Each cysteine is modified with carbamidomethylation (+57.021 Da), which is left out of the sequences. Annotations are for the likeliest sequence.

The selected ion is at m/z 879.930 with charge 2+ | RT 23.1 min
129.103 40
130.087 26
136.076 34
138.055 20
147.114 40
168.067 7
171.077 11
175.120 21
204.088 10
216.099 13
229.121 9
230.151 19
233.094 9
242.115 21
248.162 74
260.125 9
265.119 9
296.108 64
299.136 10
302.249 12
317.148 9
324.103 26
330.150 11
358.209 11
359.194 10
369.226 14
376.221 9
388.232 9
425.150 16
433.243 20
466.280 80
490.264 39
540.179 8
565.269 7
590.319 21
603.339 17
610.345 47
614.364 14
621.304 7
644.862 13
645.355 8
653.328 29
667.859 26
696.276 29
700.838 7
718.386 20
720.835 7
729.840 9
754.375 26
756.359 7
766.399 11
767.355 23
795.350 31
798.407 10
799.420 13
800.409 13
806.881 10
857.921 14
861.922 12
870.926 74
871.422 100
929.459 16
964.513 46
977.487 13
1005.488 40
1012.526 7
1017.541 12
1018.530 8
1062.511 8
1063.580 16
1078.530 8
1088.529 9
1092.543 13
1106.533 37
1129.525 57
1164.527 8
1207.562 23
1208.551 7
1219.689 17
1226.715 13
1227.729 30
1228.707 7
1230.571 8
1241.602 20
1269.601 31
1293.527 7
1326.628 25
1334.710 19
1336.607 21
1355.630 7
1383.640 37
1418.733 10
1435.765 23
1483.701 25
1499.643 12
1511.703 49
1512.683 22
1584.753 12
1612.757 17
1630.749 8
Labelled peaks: 129.103 (y1-H2O); 130.087 (y1-NH3); 136.076 (Imm-Y); 147.114 (y1); 230.151 (y2-H2O); 248.162 (y2); 265.119 (YT internal); 296.108 (a2); 324.103 (b2); 358.209 (y3-H2O); 359.194 (y3-NH3); 376.221 (y3); 425.150 (b3); 433.243 (y4); 490.264 (y5); 540.179 (b4); 610.345 (y11(2+)); 653.328 (y6); 667.859 (y12(2+)); 696.276 (b5); 718.386 (y13(2+)); 754.375 (y7); 756.359 (b13(2+)); 767.355 (a6); 795.350 (b6); 806.881 (b14(2+)); 870.926 (precursor-H2O(2+)); 871.422 (precursor-NH3(2+)); 964.513 (y9); 977.487 (a8); 1005.488 (b8); 1063.580 (y10); 1088.529 (b9-H2O); 1106.533 (b9); 1219.689 (y11); 1241.602 (a10); 1269.601 (b10); 1326.628 (b11); 1334.710 (y12); 1383.640 (b12); 1418.733 (y13-NH3); 1435.765 (y13); 1483.701 (a13); 1511.703 (b13); 1584.753 (a14); 1612.757 (b14)
Matches:
- CYTN(+0.98)RVPLTYGGQTK	99%
Calculated mass: 1757.8407 Da; Cleavages seen: 12 of 14; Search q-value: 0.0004; Neutral mass: 1757.845 Da

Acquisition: The sample was obtained from Equus caballus. The sample: material: airway mucus from bronchoalveolar lavage fluid; extract: Alcian Blue precipitated mucus pellet, FASP tryptic digest. Cleaved with trypsin. Spectra from Q Exactive HF, fragmentation method HCD.